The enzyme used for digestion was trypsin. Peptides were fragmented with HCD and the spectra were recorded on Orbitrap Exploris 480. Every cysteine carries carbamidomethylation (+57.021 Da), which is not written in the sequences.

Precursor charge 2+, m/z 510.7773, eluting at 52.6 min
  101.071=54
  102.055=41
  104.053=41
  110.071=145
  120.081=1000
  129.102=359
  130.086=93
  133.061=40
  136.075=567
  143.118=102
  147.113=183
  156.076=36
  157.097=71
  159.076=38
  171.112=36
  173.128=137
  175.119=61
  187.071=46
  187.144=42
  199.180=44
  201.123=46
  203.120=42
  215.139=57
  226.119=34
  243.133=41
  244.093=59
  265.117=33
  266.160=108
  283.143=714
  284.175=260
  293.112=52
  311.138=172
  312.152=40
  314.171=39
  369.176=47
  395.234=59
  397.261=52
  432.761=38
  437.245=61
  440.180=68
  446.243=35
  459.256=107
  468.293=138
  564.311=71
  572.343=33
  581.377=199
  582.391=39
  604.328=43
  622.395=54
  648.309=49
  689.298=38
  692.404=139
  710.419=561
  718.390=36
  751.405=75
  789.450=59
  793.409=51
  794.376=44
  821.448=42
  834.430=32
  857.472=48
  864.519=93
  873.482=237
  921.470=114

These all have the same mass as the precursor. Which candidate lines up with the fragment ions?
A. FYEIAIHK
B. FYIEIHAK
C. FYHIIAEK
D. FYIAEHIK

A, sequence FYEIAIHK. Count of matched b and y ions: 9 for A, 6 for B, 5 for C and 6 for D.

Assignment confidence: very strong, 99%
Ion assignments: imm(E) = 102.06 | imm(H) = 110.07 | imm(F) = 120.08 | y1-H2O = 129.10 | y1-NH3 = 130.09 | imm(Y) = 136.08 | y1 = 147.11 | EI-CO internal = 215.14 | EI internal = 243.13 | YE-CO internal = 265.12 | y2-H2O = 266.16 | a2 = 283.14 | y2 = 284.18 | YE internal = 293.11 | b2 = 311.14 | EIA internal = 314.17 | y7^2+ = 437.25 | b3 = 440.18 | y4 = 468.29 | y5 = 581.38 | y6-H2O = 692.40 | y6 = 710.42 | y7 = 873.48